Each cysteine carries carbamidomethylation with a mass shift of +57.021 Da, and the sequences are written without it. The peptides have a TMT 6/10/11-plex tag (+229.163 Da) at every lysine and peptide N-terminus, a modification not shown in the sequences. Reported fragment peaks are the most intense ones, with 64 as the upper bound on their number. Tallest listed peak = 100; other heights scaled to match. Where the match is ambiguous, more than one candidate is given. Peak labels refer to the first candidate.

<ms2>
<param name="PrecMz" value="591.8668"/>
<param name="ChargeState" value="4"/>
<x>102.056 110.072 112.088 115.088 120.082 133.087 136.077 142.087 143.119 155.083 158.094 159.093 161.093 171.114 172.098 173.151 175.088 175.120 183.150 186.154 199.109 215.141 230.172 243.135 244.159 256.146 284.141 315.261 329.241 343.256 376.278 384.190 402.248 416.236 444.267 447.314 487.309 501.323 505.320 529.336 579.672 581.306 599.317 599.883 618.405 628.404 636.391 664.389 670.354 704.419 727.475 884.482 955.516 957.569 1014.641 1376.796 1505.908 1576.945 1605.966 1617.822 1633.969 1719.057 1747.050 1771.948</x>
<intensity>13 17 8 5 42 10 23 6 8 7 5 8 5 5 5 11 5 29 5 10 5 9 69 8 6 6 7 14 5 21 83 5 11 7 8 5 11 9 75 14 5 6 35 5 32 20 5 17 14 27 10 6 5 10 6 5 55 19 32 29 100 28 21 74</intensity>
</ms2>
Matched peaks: 102.056 immonium E; 112.088 immonium R-17; 143.119 internal-GL-28; 159.093 immonium W; 171.114 internal-GL; 199.109 internal-PT; 215.141 internal-IE-28; 230.172 whole tag; 243.135 internal-IE; 244.159 y2-18^2+; 315.261 a1; 343.256 b1; 376.278 y1; 487.309 y2-18; 505.320 y2; 529.336 b2; 618.405 y3; 628.404 b3; 727.475 b4; 1505.908 b11; 1576.945 b12; 1605.966 a13; 1633.969 b13; 1719.057 y14-18; 1747.050 b14
Call: IWVVPTRPVIDAGLIEK
Confidence: firm, 99%
Elemental formula: C106[13C]8H188N24[15N]2O27
Calculated monoisotopic mass: 2363.4346 Da
Mass error: +1.5 ppm
Cleavages seen: 10 of 16
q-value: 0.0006
Protein's organism: Cupriavidus necator
Precursor neutral mass: 2363.438 Da

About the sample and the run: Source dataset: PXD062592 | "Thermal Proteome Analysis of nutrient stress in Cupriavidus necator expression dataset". The sample was taken from Cupriavidus necator H16. Experimental condition: strain: H16; material: cells. The digest was prepared with trypsin. MS/MS acquired on Q Exactive. Multiply charged fragments may be listed at their singly charged m/z, since the data were charge-deconvoluted.